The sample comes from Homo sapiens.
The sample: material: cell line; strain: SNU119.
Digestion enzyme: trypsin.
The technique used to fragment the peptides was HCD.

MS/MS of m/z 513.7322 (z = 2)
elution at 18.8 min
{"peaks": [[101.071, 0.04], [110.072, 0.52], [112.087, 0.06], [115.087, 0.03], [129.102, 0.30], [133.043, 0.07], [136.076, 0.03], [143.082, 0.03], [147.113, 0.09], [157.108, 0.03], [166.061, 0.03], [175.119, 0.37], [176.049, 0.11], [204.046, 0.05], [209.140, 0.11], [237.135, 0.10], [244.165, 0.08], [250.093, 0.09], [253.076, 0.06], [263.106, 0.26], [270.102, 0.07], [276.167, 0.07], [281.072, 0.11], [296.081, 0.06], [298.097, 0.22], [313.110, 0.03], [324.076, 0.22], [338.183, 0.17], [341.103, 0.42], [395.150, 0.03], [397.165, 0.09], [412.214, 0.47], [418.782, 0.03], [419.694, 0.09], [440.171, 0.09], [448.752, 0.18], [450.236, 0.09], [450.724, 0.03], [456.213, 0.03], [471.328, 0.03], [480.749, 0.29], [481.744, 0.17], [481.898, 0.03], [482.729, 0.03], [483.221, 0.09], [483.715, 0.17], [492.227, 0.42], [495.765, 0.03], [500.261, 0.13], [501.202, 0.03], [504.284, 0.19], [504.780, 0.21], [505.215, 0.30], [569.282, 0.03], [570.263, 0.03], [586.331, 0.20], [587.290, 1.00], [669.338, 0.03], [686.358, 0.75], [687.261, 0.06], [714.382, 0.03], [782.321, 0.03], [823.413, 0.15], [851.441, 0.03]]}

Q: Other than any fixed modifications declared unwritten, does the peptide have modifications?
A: Yes, record carbamylation on the N-terminus and carbamidomethylation on C1.

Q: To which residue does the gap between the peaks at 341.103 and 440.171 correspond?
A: The interval measures 99.068 and matches valine (V), residue mass 99.068.

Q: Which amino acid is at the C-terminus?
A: It is arginine (R).

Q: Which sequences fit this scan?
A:
#1 (carb)-C(cam)HVSSHTR, 99%

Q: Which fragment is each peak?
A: {"110.072": "imm(H)", "112.087": "imm(R-NH3)", "133.043": "imm(C(cam))", "157.108": "y1-H2O", "175.119": "y1", "176.049": "a1", "204.046": "b1", "209.140": "int(HV-CO)", "237.135": "int(HV)", "276.167": "y2", "313.110": "a2", "341.103": "b2", "412.214": "y7++", "440.171": "b3", "500.261": "y4", "505.215": "precursor-NH3++", "569.282": "y5-H2O", "570.263": "y5-NH3", "587.290": "y5", "669.338": "y6-NH3", "686.358": "y6", "823.413": "y7"}

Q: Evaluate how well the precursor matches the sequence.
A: +3.6 ppm, based on a calculated m/z of 513.7303.